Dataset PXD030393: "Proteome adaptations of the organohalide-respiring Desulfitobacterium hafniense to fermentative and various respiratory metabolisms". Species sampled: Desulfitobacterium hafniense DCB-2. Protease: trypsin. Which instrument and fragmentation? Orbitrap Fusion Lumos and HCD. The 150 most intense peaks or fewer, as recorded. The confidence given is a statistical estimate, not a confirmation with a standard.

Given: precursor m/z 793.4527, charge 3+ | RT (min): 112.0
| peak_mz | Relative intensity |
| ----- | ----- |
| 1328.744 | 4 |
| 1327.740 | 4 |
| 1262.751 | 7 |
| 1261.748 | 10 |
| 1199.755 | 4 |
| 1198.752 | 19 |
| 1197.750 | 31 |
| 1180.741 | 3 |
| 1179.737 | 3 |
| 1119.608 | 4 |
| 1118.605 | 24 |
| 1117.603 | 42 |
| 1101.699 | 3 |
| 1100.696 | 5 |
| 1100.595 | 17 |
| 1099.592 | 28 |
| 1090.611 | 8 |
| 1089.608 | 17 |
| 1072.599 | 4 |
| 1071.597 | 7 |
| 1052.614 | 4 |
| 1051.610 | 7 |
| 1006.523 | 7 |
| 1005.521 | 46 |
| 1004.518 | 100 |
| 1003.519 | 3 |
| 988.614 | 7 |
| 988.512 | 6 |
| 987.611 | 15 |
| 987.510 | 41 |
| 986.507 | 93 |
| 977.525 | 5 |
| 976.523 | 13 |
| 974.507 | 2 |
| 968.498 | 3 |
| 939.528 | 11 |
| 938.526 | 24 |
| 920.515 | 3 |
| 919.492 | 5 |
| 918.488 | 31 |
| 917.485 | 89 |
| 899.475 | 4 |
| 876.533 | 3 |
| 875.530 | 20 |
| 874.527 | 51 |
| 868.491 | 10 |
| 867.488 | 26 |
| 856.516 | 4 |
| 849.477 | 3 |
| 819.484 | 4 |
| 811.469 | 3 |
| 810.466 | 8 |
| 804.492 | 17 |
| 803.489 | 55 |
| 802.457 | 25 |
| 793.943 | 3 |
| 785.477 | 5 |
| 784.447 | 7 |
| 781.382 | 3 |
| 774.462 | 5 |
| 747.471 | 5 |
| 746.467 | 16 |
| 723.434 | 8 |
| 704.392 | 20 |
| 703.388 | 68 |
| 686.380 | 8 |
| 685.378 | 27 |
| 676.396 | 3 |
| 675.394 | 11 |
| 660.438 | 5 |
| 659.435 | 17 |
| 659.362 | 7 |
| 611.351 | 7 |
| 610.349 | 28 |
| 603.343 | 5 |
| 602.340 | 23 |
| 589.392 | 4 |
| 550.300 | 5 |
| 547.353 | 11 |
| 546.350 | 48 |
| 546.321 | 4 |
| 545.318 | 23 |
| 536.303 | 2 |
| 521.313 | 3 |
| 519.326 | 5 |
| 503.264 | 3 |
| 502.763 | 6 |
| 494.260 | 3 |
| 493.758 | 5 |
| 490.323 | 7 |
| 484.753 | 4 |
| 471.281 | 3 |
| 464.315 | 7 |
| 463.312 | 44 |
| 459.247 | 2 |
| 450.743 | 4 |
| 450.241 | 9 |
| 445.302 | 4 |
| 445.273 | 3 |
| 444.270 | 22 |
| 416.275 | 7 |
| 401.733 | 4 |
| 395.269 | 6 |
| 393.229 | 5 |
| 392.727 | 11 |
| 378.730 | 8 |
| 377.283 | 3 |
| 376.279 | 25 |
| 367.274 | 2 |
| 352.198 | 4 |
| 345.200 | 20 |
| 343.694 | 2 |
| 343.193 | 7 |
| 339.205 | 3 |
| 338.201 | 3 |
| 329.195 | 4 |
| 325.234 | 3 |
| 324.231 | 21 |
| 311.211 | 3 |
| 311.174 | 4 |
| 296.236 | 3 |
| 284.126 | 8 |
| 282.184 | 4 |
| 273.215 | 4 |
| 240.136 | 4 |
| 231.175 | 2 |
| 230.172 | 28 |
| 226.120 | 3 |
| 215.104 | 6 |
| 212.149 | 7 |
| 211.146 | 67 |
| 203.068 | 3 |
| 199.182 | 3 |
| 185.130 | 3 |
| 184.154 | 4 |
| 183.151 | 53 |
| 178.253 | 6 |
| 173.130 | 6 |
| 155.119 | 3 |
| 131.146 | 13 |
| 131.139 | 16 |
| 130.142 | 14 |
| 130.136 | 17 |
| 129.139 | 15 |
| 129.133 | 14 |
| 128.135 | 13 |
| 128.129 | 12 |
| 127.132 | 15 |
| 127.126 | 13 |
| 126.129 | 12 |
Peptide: [TMT6plex]-DVTGTVDSIPLIAGSIM[Oxidation]SK[TMT6plex] (0.99)
Modified residues: a TMT 6/10/11-plex tag on the N-terminus, oxidation on M17 and a TMT 6/10/11-plex tag on K19 | Theoretical neutral mass: 2377.3180 Da | Precursor mass error: +7.7 ppm | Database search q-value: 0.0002 | Protein match: Pyrimidine-nucleoside phosphorylase (Dhaf_3447, B8FPN3) | Protein's organism: Desulfitobacterium hafniense
Assignments:
126.129: reporter
127.126: reporter
127.132: reporter
128.129: reporter
128.135: reporter
129.133: reporter
129.139: reporter
130.136: reporter
130.142: reporter
131.139: reporter
131.146: reporter
183.151: int. IP-CO
184.154: int. IP-CO iso1
185.130: int. IA
203.068: int. DS
211.146: int. IP
212.149: int. IP iso1
215.104: int. VD
230.172: tag ion
231.175: tag ion iso1
324.231: int. IPL
325.234: int. IPL iso1
345.200: b1
376.279: y1
377.283: y1 iso1
395.269: int. PLIA
416.275: a2
444.270: b2
445.273: b2 iso1
445.302: y2-H2O
463.312: y2
464.315: y2 iso1
545.318: b3
546.321: b3 iso1
546.350: y3-CH4SO
547.353: y3-CH4SO iso1
602.340: b4
603.343: b4 iso1
610.349: y3
611.351: y3 iso1
659.435: y4-CH4SO
660.438: y4-CH4SO iso1
675.394: a5
676.396: a5 iso1
685.378: b5-H2O
686.380: b5-H2O iso1
703.388: b5
704.392: b5 iso1
723.434: y4
746.467: y5-CH4SO
747.471: y5-CH4SO iso1
774.462: a6
784.447: b6-H2O
802.457: b6
803.489: y6-CH4SO
804.492: y6-CH4SO iso1
810.466: y5
811.469: y5 iso1
849.477: y6-H2O
867.488: y6
868.491: y6 iso1
874.527: y7-CH4SO
875.530: y7-CH4SO iso1
876.533: y7-CH4SO iso2
899.475: b7-H2O
917.485: b7
918.488: b7 iso1
919.492: b7 iso2
920.515: y7-H2O
938.526: y7
939.528: y7 iso1
976.523: a8
977.525: a8 iso1
986.507: b8-H2O
987.510: b8-H2O iso1
987.611: y8-CH4SO
988.512: b8-H2O iso2
988.614: y8-CH4SO iso1
1004.518: b8
1005.521: b8 iso1
1006.523: b8 iso2
1051.610: y8
1052.614: y8 iso1
1089.608: a9
1090.611: a9 iso1
1099.592: b9-H2O
1100.595: b9-H2O iso1
1100.696: y9-CH4SO
1101.699: y9-CH4SO iso1
1117.603: b9
1118.605: b9 iso1
1119.608: b9 iso2
1197.750: y10-CH4SO
1198.752: y10-CH4SO iso1
1199.755: y10-CH4SO iso2
1261.748: y10
1262.751: y10 iso1
1327.740: b11
1328.744: b11 iso1